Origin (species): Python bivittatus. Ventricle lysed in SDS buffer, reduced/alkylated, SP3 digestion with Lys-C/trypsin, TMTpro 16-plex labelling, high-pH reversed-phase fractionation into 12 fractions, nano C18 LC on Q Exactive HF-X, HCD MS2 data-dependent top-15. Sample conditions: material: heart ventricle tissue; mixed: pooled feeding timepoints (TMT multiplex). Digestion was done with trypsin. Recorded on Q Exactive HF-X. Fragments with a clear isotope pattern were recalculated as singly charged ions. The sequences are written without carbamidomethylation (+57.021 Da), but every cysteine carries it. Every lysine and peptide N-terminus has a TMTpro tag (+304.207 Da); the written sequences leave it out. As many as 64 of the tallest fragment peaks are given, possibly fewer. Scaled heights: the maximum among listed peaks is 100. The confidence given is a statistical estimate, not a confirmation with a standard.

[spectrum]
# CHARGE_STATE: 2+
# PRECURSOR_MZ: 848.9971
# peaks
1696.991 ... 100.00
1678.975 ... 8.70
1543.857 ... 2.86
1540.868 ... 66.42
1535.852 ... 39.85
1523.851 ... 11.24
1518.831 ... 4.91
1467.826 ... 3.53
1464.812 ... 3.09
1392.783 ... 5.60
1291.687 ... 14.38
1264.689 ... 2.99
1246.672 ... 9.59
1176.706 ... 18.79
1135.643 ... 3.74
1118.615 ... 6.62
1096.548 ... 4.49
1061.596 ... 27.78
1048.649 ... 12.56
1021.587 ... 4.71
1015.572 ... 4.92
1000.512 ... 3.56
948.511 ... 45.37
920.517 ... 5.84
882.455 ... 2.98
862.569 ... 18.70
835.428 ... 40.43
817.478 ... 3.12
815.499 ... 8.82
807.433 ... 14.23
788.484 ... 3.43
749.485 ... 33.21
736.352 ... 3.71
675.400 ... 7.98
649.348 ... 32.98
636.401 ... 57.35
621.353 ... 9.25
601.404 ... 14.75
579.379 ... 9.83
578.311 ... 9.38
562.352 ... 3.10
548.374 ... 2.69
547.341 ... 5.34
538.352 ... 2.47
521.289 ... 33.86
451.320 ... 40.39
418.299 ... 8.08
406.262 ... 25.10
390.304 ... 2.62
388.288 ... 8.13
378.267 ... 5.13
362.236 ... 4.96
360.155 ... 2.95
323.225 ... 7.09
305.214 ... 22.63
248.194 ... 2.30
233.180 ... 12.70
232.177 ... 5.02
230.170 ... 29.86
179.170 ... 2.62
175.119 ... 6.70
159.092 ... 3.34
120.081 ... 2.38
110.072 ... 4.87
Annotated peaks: 1696.99 is p, 636.40 is y3, 948.51 is b6, 835.43 is b5, 451.32 is y1, 521.29 is b2, 749.49 is y4, 649.35 is b4, 1061.60 is b7, 406.26 is b1, 305.21 is intact tag, 1176.71 is y8, 862.57 is y5, 807.43 is a5, 1048.65 is y6, 579.38 is y2, 1246.67 is b9, 578.31 is b3, 621.35 is a4, 1118.62 is b8, 920.52 is a6, 378.27 is a1, 159.09 is imm. W, 562.35 is y2-NH3
Best hit: TDGAWLLGQK
Est. probability: 99%
Modifications: only the fixed ones; Chemical formula: C65[13C]14H127N15[15N]4O21; Theoretical neutral mass: 1695.9805 Da; Precursor error: -0.5 ppm; Matched intensity: 63%; Bond coverage: 9 of 9; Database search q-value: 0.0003; Species: Python bivittatus; Observed mass: 1695.980 Da